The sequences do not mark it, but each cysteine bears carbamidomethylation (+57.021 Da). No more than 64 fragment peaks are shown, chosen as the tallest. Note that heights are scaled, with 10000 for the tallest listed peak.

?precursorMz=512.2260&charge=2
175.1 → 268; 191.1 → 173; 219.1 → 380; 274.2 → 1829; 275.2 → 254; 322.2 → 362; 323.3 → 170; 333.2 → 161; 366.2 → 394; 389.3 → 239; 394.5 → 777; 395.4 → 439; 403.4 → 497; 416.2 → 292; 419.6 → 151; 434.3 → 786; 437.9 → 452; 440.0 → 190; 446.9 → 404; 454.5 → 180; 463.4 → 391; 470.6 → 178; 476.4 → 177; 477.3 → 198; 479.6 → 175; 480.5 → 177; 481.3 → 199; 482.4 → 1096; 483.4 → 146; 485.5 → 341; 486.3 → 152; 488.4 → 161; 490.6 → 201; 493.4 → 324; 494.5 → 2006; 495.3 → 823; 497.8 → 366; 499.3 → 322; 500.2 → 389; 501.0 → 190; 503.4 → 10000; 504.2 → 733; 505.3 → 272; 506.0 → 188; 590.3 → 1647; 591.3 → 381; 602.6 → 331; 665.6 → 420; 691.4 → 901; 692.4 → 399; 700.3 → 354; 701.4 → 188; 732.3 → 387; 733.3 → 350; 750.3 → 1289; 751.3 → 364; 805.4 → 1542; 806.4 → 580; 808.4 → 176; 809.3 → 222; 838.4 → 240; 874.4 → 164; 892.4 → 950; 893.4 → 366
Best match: MSNTSNDVR
Conf.: fairly high
Other candidates: n/a
Modified residues: none | Elemental formula: C38H66N14O17S | Monoisotopic mass: 1022.4451 Da | Error: -7.5 ppm | Order not fixed by the main ion series: S5-N6
Peak identities: [(175.1, "y1"), (219.1, "b2"), (274.2, "y2"), (389.3, "y3"), (416.2, "b4-H2O"), (434.3, "b4"), (446.9, "y8++"), (590.3, "y5"), (591.3, "y5 M+1"), (691.4, "y6"), (692.4, "y6 M+1"), (732.3, "b7-H2O"), (750.3, "b7"), (751.3, "b7 M+1"), (805.4, "y7"), (806.4, "y7 M+1"), (892.4, "y8"), (893.4, "y8 M+1")]

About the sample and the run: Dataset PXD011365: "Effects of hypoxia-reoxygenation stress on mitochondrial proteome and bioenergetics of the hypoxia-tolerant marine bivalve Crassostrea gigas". The origin of the sample is Magallana gigas. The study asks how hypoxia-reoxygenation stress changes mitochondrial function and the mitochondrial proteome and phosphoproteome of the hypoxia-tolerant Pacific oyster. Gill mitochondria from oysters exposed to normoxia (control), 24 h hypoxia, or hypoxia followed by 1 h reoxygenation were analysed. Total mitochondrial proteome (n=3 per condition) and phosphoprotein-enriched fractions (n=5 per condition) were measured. Gill mitochondria isolated; total proteins separated by 1D PAGE and in-gel trypsin digested (LTQ Orbitrap Classic), or phosphoproteins enriched with Pro-Q Diamond, short 1D PAGE cleanup, in-gel digestion, StageTips; C18 nanoLC, data-dependent CID MS/MS on LTQ Orbitrap Velos. Sample conditions: material: gill mitochondria; extract: phosphoprotein-enriched mitochondrial proteins. The protein sample was treated with trypsin for digestion. The fragment scans are low resolution (about ±0.5 m/z).